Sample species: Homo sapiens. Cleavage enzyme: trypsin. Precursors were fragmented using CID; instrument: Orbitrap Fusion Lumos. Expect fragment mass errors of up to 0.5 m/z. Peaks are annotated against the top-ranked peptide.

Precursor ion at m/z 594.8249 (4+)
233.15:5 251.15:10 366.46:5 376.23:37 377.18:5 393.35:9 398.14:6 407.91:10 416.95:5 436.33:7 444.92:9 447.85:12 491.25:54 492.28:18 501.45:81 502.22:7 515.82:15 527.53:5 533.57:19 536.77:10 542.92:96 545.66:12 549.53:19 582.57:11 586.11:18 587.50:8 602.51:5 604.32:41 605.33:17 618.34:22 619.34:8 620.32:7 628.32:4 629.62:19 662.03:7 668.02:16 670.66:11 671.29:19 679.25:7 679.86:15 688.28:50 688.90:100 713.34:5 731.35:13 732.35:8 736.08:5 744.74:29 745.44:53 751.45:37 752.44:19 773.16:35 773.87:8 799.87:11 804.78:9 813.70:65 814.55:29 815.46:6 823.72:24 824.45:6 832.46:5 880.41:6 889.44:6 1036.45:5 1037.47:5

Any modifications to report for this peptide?
Yes, the following: a TMT 6/10/11-plex tag on the N-terminus and a TMT 6/10/11-plex tag on K16.

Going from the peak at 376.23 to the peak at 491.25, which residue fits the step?
Taking the difference yields 115.02, in agreement with aspartate (D), residue mass 115.03.

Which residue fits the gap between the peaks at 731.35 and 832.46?
The step is 101.11; threonine (T) has residue mass 101.05 and matches it.

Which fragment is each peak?
b12^3 at 542.92, y6^2 at 501.45, b12^2 at 813.70, y2 at 491.25, b10^2 at 688.28, y3 at 604.32, y1 at 376.23, y4 at 751.45, y11^2 at 773.16, b11^2 or y10^2 at 744.74, y12^2 at 823.72, b3 at 618.34, y4 isotope at 752.44, b14^3 or y14^3 at 629.62, y9^2 at 671.29, y12^3 at 549.53, y2 isotope at 492.28, y3 isotope at 605.33, y11^3 at 515.82, b4 at 731.35, y9^3 at 447.85, y5^2 at 444.92, b3 isotope at 619.34, b8^2 at 587.50, b4 isotope at 732.35, b6 at 889.44, y13^2 at 880.41, b4-18 at 713.34, b7 at 1036.45, y8^2 at 602.51, b5 at 832.46, y1 isotope at 377.18

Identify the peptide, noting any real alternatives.
[TMT6plex]-YPQLTGFHSDLHFLDK[TMT6plex] - 0.99

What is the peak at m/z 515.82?
That peak, m/z 515.82, is y11^3: the last 11 residues (GFHSDLHFLDK), charge 3+.

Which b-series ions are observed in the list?
b3, b4, b5, b6, b7, b8, b10 and b12.